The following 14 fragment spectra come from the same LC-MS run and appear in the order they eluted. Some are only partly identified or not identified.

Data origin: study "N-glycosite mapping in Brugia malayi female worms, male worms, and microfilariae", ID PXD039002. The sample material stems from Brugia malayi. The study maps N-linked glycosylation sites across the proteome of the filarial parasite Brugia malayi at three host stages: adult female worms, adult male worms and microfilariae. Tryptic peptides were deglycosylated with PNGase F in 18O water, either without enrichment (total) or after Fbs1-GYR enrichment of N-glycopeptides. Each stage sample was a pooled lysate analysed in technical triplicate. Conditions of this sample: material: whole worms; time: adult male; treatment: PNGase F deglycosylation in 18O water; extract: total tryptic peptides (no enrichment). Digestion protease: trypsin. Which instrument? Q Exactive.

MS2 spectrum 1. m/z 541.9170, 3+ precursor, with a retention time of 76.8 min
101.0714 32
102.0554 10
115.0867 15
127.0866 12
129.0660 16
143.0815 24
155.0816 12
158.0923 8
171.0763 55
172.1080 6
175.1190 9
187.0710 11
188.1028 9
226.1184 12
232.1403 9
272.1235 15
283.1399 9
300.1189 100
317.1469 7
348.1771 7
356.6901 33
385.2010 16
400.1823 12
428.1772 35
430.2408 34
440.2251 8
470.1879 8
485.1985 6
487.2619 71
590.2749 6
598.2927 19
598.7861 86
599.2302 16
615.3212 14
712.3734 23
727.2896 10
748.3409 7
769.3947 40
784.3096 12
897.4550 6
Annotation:
- y1 +R, 175.1190
- y2 +G, 232.1403
- y4 +PT, 430.2408
- y5 +G, 487.2619
- y6 +Q, 615.3212
- y7 +P, 712.3734
- y7²⁺, 356.6901
- y8 +G, 769.3947
- y8²⁺, 385.2010
- y9 +Q, 897.4550
- y12²⁺ +P(ox)GE, 598.7861
- y15²⁺ +P(ox)GE, 748.3409
- b2 +GA, 129.0660
- b5 +P(ox)GE, 428.1772
- b8 +P(ox)GE, 727.2896
- y1-NH3, 158.0923
- y6-NH3, 598.2927
- y7-NH3²⁺, 348.1771
- y9-H2O²⁺, 440.2251
- y12-NH3²⁺, 590.2749
- a2, 101.0714
- a5, 400.1823
- int GP-CO, 127.0866
- int P(ox)G-CO, 143.0815
- int GP, 155.0816
- int P(ox)G, 171.0763
- int GE, 187.0710
- int PQ, 226.1184
- int QGP, 283.1399
- int P(ox)GE, 300.1189
- int P(ox)GEP(ox)G, 470.1879
- int P(ox)GEQG, 485.1985
- int P(ox)GEP(ox)GE, 599.2302
- imm E, 102.0554
Match: GAP(ox)GEP(ox)GEQGPQGPTGR (toss-up)
Neutral mass: 1622.729 Da

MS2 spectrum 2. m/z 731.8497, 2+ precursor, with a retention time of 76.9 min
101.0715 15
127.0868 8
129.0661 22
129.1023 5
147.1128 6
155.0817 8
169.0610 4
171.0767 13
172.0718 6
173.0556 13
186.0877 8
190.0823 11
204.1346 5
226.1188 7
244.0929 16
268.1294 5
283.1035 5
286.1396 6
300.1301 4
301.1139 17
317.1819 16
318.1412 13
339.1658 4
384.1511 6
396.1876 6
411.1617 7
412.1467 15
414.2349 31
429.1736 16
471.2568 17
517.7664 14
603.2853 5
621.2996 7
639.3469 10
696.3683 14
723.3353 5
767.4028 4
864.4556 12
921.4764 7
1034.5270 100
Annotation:
- y1 +K, 147.1128
- y2 +G, 204.1346
- y3 +P(ox), 317.1819
- y4 +P, 414.2349
- y5 +G, 471.2568
- y7 +PA, 639.3469
- y8 +G, 696.3683
- y9 +A, 767.4028
- y10 +P, 864.4556
- y11 +G, 921.4764
- y12 +P(ox), 1034.5270
- y12²⁺, 517.7664
- b2 +GA, 129.0661
- b3 +D, 244.0929
- b4 +G, 301.1139
- b5 +Q, 429.1736
- y1-H2O, 129.1023
- b4-H2O, 283.1035
- b5-H2O, 411.1617
- b5-NH3, 412.1467
- a2, 101.0715
- parent-NH3²⁺, 723.3353
- int GP-CO, 127.0868
- int GP, 155.0817
- int P(ox)G, 171.0767
- int DG, 173.0556
- int GQ, 186.0877
- int GPA, 226.1188
- int P(ox)GP, 268.1294
- int P(ox)GPA, 339.1658
- int QP(ox)GP, 396.1876
Match: GADGQP(ox)GPAGPAGPP(ox)GK (likely)
Neutral mass: 1461.685 Da

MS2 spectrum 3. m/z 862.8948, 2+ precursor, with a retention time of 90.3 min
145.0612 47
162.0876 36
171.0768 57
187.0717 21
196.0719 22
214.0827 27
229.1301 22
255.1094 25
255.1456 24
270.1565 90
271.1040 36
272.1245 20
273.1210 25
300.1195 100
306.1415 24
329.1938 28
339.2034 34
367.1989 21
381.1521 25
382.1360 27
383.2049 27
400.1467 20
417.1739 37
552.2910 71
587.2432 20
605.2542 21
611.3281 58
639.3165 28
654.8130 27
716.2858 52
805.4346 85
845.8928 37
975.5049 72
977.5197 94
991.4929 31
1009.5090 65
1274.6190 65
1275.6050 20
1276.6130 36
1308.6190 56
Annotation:
- y3 +GPR, 329.1938
- y10, 1009.5090
- y13 +P(ox)GE, 1308.6190
- y13²⁺, 654.8130
- b2 +GS, 145.0612
- b5 +SGQ, 417.1739
- b7 +P(ox)G, 587.2432
- b8 +E, 716.2858
- y2-NH3, 255.1456
- b3-H2O, 214.0827
- b4-H2O, 271.1040
- b5-NH3, 400.1467
- int SGQ-H2O, 255.1094
- int SGQ, 273.1210
- int P(ox)GE, 300.1195
Match: GSSGQP(ox)GEP(ox)GP(ox)VGP(ox)QGPR (long shot)
Neutral mass: 1723.775 Da

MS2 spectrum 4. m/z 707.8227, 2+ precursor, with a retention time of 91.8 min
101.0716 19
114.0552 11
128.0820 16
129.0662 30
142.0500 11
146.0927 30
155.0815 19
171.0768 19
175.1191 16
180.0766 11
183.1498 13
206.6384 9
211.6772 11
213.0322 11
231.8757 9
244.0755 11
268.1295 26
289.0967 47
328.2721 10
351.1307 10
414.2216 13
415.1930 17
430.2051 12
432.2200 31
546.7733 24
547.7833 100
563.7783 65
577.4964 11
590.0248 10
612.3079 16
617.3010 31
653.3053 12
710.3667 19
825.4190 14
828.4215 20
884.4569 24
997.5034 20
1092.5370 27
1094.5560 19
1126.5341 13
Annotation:
- y1 +R, 175.1191
- y4 +P(ox)GS, 432.2200
- y6 +GQ, 617.3010
- y11²⁺, 563.7783
- b2 +QC(cam), 289.0967
- y4-NH3, 415.1930
- y8-H2O, 825.4190
- a1, 101.0716
Match: QC(cam)P(ox)P(ox)GP(ox)IGQP(ox)GSR (toss-up)
Neutral mass: 1413.631 Da

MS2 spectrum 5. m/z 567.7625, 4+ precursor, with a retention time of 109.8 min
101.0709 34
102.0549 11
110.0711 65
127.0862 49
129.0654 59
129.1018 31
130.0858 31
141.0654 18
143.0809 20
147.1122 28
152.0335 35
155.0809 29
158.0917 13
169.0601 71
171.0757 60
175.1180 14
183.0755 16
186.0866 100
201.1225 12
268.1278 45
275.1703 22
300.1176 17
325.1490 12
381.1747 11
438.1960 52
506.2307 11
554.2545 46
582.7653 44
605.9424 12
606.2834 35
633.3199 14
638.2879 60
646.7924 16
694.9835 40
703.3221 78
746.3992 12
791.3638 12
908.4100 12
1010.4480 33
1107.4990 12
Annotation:
- y1 +K, 147.1122
- y3 +GA, 275.1703
- y7, 703.3221
- y10 +P(ox)GH, 1010.4480
- y11 +P, 1107.4990
- y11²⁺, 554.2545
- y12²⁺ +G, 582.7653
- y13²⁺ +Q, 646.7924
- y19²⁺, 908.4100
- y19³⁺, 605.9424
- y20³⁺ +P, 638.2879
- y22³⁺ +P(ox)G, 694.9835
- b2 +GQ, 186.0866
- b9, 791.3638
- y1-H2O, 129.1018
- y1-NH3, 130.0858
- y2-NH3, 201.1225
- b2-NH3, 169.0601
- a2, 158.0917
- int GP-CO, 127.0862
- int AG, 129.0654
- int P(ox)G-CO, 143.0809
- int GP, 155.0809
- int P(ox)G, 171.0757
- int P(ox)GP, 268.1278
- int P(ox)GE, 300.1176
- int GPP(ox)G, 325.1490
- int P(ox)GPP(ox), 381.1747
- int P(ox)GPP(ox)G, 438.1960
- imm Q, 101.0709
- imm E, 102.0549
- imm H, 110.0711
Match: GQP(ox)GPP(ox)GPAGQQGPP(ox)GHP(ox)GEEGAK (long shot)
Neutral mass: 2267.021 Da

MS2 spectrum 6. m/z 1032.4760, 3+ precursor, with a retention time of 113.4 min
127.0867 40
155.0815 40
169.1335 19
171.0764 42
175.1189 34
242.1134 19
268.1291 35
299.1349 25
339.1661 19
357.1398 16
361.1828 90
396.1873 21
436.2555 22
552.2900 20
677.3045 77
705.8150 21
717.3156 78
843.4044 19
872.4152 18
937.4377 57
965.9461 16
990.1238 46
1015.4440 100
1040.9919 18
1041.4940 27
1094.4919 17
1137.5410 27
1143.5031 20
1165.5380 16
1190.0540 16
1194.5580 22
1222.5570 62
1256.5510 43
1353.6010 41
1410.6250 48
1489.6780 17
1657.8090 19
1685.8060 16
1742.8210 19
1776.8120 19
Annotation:
- y1 +R, 175.1189
- y3 +GE, 361.1828
- y7, 717.3156
- y10 +P(ox)GQ, 1015.4440
- y12 +GA, 1143.5031
- y13 +P(ox), 1256.5510
- y14 +P, 1353.6010
- y14²⁺, 677.3045
- y15 +G, 1410.6250
- y15²⁺, 705.8150
- y19, 1776.8120
- y20²⁺ +P, 937.4377
- y21²⁺ +G, 965.9461
- b4, 339.1661
- b5 +G, 396.1873
- b6 +R, 552.2900
- b12, 1094.4919
- b13 +A, 1165.5380
- b14 +G, 1222.5570
- b17 +PP(ox)G, 1489.6780
- b19 +PV, 1685.8060
- b19²⁺, 843.4044
- b20 +G, 1742.8210
- b24²⁺, 1040.9919
- b27²⁺ +P(ox)GQ, 1190.0540
- a13, 1137.5410
- a14, 1194.5580
- a19, 1657.8090
- int GP-CO, 127.0867
- int GP, 155.0815
- int P(ox)G, 171.0764
- int QP(ox), 242.1134
- int GPP(ox), 268.1291
- int P(ox)GQ, 299.1349
- int P(ox)GAD, 357.1398
- b24²⁺ M+1, 1041.4940
Match: AGPP(ox)GRP(ox)GNSGNAGPP(ox)GPVGPP(ox)GAP(ox)GQP(ox)GADGER (long shot); or AGP(ox)PGRP(ox)GNSGNAGPP(ox)GPVGPP(ox)GAP(ox)GQP(ox)GADGER (long shot)
Neutral mass: 3094.406 Da

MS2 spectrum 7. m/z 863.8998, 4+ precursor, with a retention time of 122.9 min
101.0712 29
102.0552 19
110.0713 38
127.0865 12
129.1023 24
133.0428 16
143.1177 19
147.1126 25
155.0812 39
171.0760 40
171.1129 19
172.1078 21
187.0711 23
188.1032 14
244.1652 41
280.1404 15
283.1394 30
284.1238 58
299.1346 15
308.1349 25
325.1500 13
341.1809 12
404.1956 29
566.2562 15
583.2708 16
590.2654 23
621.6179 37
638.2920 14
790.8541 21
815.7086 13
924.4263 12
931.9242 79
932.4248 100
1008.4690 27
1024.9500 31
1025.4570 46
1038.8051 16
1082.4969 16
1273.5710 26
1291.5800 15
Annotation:
- y1 +K, 147.1126
- y2 +P, 244.1652
- y3 +C(cam), 404.1956
- y12, 1273.5710
- y15²⁺ +P(ox)GH, 790.8541
- y18²⁺ +PGQ, 931.9242
- y18³⁺, 621.6179
- y20²⁺ +GE, 1024.9500
- y24³⁺, 815.7086
- b2 +GL, 171.1129
- b4 +P(ox)G, 341.1809
- b11, 1008.4690
- b14 +PGE, 1291.5800
- y1-H2O, 129.1023
- a2, 143.1177
- int PGQ, 283.1394
- int PGE, 284.1238
- int P(ox)GQ, 299.1346
- int P(ox)GH, 308.1349
- int GPP(ox)G, 325.1500
- int P(ox)GPP(ox)GQ, 566.2562
- int PGEIGE, 583.2708
- int PGQP(ox)GH, 590.2654
- imm Q, 101.0712
- imm E, 102.0552
- imm H, 110.0713
- imm C(cam), 133.0428
- y18²⁺ M+1, 932.4248
- y20²⁺ M+1, 1025.4570
Match: GLP(ox)GPP(ox)GQQGSPGEIGEPGQP(ox)GHP(ox)GQSGEQGIC(cam)PK (long shot)
Neutral mass: 3451.570 Da

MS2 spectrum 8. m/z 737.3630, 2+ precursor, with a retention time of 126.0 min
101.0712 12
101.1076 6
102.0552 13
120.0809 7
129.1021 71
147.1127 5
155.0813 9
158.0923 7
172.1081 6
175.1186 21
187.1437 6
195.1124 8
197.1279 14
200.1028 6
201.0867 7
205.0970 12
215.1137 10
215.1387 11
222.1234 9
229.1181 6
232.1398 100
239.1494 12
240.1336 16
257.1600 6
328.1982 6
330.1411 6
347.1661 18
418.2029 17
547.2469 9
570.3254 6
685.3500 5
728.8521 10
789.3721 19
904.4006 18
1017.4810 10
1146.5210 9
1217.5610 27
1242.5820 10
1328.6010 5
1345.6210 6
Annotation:
- y1 +R, 175.1186
- y2 +G, 232.1398
- y3 +N(deam), 347.1661
- y4 +A, 418.2029
- y5 +E, 547.2469
- y7 +LE, 789.3721
- y8 +D, 904.4006
- y9 +I, 1017.4810
- y10 +E, 1146.5210
- y11 +A, 1217.5610
- y12 +Q, 1345.6210
- b2 +KQ, 257.1600
- b3 +A, 328.1982
- b5 +EI, 570.3254
- b6 +D, 685.3500
- b11, 1242.5820
- y1-NH3, 158.0923
- y2-NH3, 215.1137
- y3-NH3, 330.1411
- y12-NH3, 1328.6010
- b2-H2O, 239.1494
- b2-NH3, 240.1336
- a1, 101.1076
- parent-NH3²⁺, 728.8521
- int QA-CO, 172.1081
- int QA, 200.1028
- int AE, 201.0867
- int ID, 229.1181
- imm Q, 101.0712
- imm E, 102.0552
Match: KQAEIDLEEAN(deam)GR (near certain)
Calculated monoisotopic mass: 1472.7107 Da
Cleavages seen: 11 of 12
Neutral mass: 1472.711 Da

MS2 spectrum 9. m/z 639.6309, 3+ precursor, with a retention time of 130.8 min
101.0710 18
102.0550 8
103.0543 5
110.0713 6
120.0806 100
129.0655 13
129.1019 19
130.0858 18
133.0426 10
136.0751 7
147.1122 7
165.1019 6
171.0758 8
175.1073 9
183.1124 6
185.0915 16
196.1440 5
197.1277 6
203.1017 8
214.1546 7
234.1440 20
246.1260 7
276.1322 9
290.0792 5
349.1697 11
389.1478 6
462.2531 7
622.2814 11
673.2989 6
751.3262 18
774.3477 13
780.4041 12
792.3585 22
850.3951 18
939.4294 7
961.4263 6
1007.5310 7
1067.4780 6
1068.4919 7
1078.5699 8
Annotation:
- y1 +K, 147.1122
- y2 +S, 234.1440
- y3 +D, 349.1697
- y4 +I, 462.2531
- y5 +C(cam), 622.2814
- y6 +E, 751.3262
- y7 +V, 850.3951
- y1-H2O, 129.1019
- y1-NH3, 130.0858
- y8-NH3, 961.4263
- int TT-CO, 175.1073
- int TT-H2O, 185.0915
- int TT, 203.1017
- int FQ, 276.1322
- int EC(cam), 290.0792
- int VEC(cam), 389.1478
- imm Q, 101.0710
- imm E, 102.0550
- imm F, 120.0806
- imm C(cam), 133.0426
Match: KGTEN(deam)GTTFQVEC(cam)IDSK with an M+2 precursor (very likely)
Calculated monoisotopic mass: 1913.8677 Da
Cleavages seen: 7 of 16
Neutral mass: 1915.871 Da (M+2 peak)

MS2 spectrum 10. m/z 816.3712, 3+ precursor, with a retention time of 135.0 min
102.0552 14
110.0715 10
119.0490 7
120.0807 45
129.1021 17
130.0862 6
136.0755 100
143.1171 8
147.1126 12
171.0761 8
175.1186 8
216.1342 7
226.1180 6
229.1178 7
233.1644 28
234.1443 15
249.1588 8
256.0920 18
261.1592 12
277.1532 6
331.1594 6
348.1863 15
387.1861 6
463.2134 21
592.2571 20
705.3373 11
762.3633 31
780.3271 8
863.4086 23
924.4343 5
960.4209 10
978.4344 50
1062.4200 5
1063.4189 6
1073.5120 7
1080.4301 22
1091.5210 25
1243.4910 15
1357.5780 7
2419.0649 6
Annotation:
- y1 +K, 147.1126
- y2 +S, 234.1443
- y3 +N, 348.1863
- y4 +D, 463.2134
- y5 +E, 592.2571
- y6 +L, 705.3373
- y7 +G, 762.3633
- y8 +T, 863.4086
- y9 +D, 978.4344
- y10 +I, 1091.5210
- b2 +FL, 261.1592
- y1-H2O, 129.1021
- y1-NH3, 130.0862
- y2-H2O, 216.1342
- y3-NH3, 331.1594
- y9-H2O, 960.4209
- y10-H2O, 1073.5120
- a2, 233.1644
- int ID, 229.1178
- int YL-CO, 249.1588
- int YL, 277.1532
- int IDTG, 387.1861
- imm E, 102.0552
- imm F, 120.0807
- imm Y, 136.0755
Match: FLEN(deam)GTDNGEYLIDTGLEDNSK with an M+2 precursor (toss-up); or FLENGTDN(deam)GEYLIDTGLEDNSK with an M+2 precursor (toss-up)
Taxon: Brugia malayi
Neutral mass: 2446.092 Da (M+2 peak)

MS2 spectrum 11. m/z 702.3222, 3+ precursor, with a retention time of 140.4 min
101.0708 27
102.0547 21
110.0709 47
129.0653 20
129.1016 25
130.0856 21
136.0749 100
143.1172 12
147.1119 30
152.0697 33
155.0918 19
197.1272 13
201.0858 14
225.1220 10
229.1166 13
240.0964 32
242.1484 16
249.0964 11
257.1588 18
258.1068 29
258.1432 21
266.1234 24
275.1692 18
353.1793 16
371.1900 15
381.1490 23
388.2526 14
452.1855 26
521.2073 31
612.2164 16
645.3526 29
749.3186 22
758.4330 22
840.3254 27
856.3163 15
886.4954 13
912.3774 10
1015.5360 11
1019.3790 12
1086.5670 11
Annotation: no ion series assigned
Match: no peptide assigned
Neutral mass: 2103.945 Da

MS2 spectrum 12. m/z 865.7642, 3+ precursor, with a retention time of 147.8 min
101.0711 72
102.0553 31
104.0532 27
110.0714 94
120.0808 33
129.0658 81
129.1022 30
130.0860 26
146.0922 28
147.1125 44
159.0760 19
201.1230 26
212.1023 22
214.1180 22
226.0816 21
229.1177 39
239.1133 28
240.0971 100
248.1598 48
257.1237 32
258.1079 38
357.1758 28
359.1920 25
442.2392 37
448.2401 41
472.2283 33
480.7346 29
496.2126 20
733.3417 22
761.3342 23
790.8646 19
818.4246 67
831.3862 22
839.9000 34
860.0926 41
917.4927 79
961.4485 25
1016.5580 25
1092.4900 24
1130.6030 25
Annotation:
- y1 +K, 147.1125
- y2 +T, 248.1598
- y4 +AE, 448.2401
- y7 +EQI, 818.4246
- y8 +V, 917.4927
- y9 +V, 1016.5580
- y10 +N, 1130.6030
- b2 +QQ, 257.1237
- b12²⁺, 733.3417
- b14²⁺ +NV, 839.9000
- y1-H2O, 129.1022
- y1-NH3, 130.0860
- y3-H2O, 359.1920
- b2-H2O, 239.1133
- b2-NH3, 240.0971
- b4-NH3, 496.2126
- b6-NH3, 761.3342
- b8-NH3, 961.4485
- b8-H2O²⁺, 480.7346
- b9-NH3, 1092.4900
- b14-NH3²⁺, 831.3862
- a1, 101.0711
- parent-NH3³⁺, 860.0926
- int VT, 201.1230
- int NV, 214.1180
- int VE, 229.1177
- int EQ, 258.1079
- int VEQ, 357.1758
- imm E, 102.0553
- imm M, 104.0532
- imm H, 110.0714
Match: QQQQQHVTMVEQNVVEQIAETK (very likely)
Calculated monoisotopic mass: 2594.2759 Da
Cleavages seen: 8 of 21
Taxon: Brugia malayi
Neutral mass: 2594.271 Da

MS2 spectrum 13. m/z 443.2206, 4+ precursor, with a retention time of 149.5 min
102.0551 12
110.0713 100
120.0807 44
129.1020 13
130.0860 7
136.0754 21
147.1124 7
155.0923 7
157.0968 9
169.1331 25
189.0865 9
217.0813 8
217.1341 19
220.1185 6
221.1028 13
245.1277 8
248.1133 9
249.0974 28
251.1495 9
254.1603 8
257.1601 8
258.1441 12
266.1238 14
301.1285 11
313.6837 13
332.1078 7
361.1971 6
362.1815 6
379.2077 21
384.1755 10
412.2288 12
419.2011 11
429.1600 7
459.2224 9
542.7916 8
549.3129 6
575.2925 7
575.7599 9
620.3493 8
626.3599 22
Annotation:
- y1 +K, 147.1124
- y3 +HQ, 412.2288
- y4 +Y, 575.2925
- y6²⁺ +N(deam)F, 419.2011
- y9²⁺ +PSE, 575.7599
- y9³⁺, 384.1755
- b3 +LQH, 379.2077
- b5 +LG, 549.3129
- b6 +A, 620.3493
- y1-H2O, 129.1020
- y1-NH3, 130.0860
- y2-H2O, 257.1601
- y2-NH3, 258.1441
- b3-H2O, 361.1971
- b3-NH3, 362.1815
- int SE-CO, 189.0865
- int SE, 217.0813
- int HL, 251.1495
- int QH, 266.1238
- int YH, 301.1285
- int SEN(deam), 332.1078
- int PSEN(deam), 429.1600
- imm E, 102.0551
- imm H, 110.0713
- imm F, 120.0807
- imm Y, 136.0754
Match: LQHLGAPSEN(deam)FYHQK (very likely)
Calculated monoisotopic mass: 1768.8533 Da
Cleavages seen: 7 of 14
Taxon: Brugia malayi
Neutral mass: 1768.853 Da

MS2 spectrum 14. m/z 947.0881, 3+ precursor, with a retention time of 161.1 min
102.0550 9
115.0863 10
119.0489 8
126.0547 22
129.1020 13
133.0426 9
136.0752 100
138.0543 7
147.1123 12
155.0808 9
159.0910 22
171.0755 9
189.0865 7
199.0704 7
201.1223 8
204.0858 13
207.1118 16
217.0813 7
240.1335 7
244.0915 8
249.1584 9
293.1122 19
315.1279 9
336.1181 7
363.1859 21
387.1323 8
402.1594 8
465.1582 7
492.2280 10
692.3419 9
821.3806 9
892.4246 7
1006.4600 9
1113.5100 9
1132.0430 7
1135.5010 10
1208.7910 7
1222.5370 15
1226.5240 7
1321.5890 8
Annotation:
- y1 +K, 147.1123
- y3 +SE, 363.1859
- y4 +E, 492.2280
- y6 +SL, 692.3419
- y7 +E, 821.3806
- y8 +A, 892.4246
- y9 +N, 1006.4600
- y10 +E, 1135.5010
- y11 +S, 1222.5370
- y12 +V, 1321.5890
- b10, 1226.5240
- y1-H2O, 129.1020
- a2, 249.1584
- int SE-CO, 189.0865
- int SE-H2O, 199.0704
- int SL, 201.1223
- int SE, 217.0813
- int EN, 244.0915
- int YE, 293.1122
- int ENA, 315.1279
- int YN(deam)G, 336.1181
- int SENA, 402.1594
- int N(deam)GYE, 465.1582
- imm E, 102.0550
- imm Y, 136.0752
- imm W, 159.0910
Match: IYN(deam)GYEDWIAYEVSENAESLESEK (likely)
Neutral mass: 2838.242 Da